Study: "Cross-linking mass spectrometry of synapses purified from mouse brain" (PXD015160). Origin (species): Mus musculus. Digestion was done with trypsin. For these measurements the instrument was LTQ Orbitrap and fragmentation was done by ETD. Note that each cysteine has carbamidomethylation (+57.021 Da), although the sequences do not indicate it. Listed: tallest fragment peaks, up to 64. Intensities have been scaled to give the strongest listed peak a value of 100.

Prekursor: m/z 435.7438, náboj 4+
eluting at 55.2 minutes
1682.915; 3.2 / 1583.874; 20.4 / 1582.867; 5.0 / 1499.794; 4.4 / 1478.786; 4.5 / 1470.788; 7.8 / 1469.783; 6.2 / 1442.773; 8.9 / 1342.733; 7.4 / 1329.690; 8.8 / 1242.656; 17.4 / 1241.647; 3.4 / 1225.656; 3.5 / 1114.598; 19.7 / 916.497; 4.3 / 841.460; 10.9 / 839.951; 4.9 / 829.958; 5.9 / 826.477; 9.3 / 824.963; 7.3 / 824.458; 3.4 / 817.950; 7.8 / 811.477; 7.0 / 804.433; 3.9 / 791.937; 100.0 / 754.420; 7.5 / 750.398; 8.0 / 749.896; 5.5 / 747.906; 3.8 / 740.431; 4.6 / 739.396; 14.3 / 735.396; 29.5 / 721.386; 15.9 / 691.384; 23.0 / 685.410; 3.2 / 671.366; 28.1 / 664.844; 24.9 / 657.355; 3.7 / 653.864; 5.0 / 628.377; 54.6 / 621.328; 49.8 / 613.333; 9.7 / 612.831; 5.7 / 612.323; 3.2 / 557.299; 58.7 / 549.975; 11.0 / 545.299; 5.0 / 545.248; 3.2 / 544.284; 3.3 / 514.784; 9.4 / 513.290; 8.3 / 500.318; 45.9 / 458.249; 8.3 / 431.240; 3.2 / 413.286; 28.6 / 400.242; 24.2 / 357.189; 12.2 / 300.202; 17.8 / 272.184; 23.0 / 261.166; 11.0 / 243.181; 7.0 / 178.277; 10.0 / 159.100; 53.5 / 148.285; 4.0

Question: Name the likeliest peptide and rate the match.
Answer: KPGLSQTPSPPHPQLR
Reliability: 99%

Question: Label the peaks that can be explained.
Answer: z_1 +R (159.100) | z_2 +L (272.184) | z_3 +Q (400.242) | z_8²⁺ (458.249) | z_10²⁺ +TP (557.299) | z_11 +Q (1241.647) | z_11²⁺ (621.328) | z_12²⁺ +S (664.844) | z_13²⁺ +L (721.386) | z_14²⁺ +G (749.896) | c_2 +KP (243.181) | c_3 +G (300.202) | c_4 +L (413.286) | c_5 +S (500.318) | c_6 +Q (628.377) | c_8 +TP (826.477) | c_13²⁺ (671.366) | c_14 +Q (1469.783) | c_14²⁺ (735.396) | c_15 +L (1582.867) | c_15²⁺ (791.937) | z_8+H (916.497) | z_10+H (1114.598) | z_11+H (1242.656) | z_12+H (1329.690) | z_13+H (1442.773) | z_14+H (1499.794) | z_14²⁺ isotope (750.398) | c_14 isotope (1470.788)

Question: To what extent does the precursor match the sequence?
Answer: With a calculated m/z of 435.7442, the error comes to -1.0 ppm.

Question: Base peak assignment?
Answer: The signal at m/z 791.937 corresponds to c_15²⁺, namely the first 15 residues (KPGLSQTPSPPHPQL), charge 2+.